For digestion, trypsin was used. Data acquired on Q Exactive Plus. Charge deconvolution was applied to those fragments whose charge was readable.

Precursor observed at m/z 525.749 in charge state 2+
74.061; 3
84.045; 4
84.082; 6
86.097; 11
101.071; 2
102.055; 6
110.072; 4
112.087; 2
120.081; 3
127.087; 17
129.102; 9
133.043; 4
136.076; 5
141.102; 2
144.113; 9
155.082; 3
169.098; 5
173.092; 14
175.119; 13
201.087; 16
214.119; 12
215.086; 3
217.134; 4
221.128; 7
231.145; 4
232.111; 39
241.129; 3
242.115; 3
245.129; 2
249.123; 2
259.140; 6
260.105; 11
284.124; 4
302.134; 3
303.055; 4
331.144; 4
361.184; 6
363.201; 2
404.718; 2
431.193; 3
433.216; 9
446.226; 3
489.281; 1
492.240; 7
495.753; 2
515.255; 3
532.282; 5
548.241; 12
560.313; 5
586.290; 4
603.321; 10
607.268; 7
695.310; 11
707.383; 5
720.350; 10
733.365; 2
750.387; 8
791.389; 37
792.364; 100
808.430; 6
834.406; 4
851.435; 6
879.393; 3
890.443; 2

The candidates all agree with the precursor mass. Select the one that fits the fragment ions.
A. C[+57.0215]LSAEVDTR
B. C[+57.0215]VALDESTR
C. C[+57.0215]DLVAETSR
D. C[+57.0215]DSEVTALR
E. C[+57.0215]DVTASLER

B - C[+57.0215]VALDESTR.

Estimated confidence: 99%
Fragment matches:
a2: 232.111
y7: 791.389
y1: 175.119
b2: 260.105
immonium L/I: 86.097
y6: 720.350
y4: 492.240
y5: 607.268
y2-NH3: 259.140
immonium E: 102.055
b3: 331.144
immonium E-H2O: 84.045
a1: 133.043
immonium T: 74.061
y8: 890.443
immonium R-NH3: 112.087
y3: 363.201